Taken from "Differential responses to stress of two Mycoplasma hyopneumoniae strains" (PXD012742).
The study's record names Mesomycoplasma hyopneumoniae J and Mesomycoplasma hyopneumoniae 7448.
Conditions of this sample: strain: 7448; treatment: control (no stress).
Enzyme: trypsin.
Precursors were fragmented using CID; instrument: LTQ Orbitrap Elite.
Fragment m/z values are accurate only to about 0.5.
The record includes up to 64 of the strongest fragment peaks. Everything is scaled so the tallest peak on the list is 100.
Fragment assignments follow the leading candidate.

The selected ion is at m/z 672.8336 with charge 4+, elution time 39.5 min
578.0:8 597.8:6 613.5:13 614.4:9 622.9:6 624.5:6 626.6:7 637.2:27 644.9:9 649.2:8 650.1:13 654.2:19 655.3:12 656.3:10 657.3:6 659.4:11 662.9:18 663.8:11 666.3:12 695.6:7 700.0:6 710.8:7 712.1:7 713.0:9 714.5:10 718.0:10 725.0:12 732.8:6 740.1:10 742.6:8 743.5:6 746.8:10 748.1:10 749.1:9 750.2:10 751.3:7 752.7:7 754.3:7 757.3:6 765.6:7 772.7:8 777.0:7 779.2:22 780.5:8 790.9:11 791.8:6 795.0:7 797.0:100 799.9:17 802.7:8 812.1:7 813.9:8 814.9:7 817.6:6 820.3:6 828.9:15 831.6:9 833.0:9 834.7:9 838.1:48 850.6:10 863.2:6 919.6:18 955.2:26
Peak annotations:
666.3	y6
779.2	y7
838.1	b14²⁺
919.6	b15²⁺
Candidate peptides:
1. IKNDYYHQSVSPLEYALNNFSGK at M+1, fair, 75%
Measured neutral mass: 2687.305 Da (M+1 peak)